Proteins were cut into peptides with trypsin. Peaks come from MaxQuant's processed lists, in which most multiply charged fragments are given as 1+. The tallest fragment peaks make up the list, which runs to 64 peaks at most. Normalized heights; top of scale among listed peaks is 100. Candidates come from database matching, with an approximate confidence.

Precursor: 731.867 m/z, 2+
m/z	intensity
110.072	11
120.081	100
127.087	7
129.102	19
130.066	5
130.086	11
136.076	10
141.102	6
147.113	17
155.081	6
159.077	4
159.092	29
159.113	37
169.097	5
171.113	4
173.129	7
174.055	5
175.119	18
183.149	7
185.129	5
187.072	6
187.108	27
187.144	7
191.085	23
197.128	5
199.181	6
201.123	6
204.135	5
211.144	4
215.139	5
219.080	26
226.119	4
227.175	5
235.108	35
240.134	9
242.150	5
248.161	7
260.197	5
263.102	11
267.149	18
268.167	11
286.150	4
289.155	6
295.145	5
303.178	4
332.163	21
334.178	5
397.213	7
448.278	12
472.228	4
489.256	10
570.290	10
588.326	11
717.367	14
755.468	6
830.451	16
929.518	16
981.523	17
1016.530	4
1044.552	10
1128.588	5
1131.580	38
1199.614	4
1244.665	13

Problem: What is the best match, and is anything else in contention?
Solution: M[Oxidation]ALSDVLEVWQR - 0.90

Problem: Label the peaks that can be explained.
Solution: b2-CH4SO at 155.081, imm(W) at 159.092, y1 at 175.119, a2 at 191.085, b2 at 219.080, b3-CH4SO at 268.167, y2-NH3 at 286.150, y2 at 303.178, b3 at 332.163, y3-NH3 at 472.228, y3 at 489.256, y4 at 588.326, y5 at 717.367, y6 at 830.451, y7 at 929.518, y8 at 1044.552, y9 at 1131.580, y10 at 1244.665

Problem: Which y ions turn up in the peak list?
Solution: y1, y2, y3, y4, y5, y6, y7, y8, y9 and y10.

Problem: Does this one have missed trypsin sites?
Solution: No site was missed.

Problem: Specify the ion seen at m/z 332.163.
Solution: m/z 332.163, ion b3, the first 3 residues (MAL), charge 1+.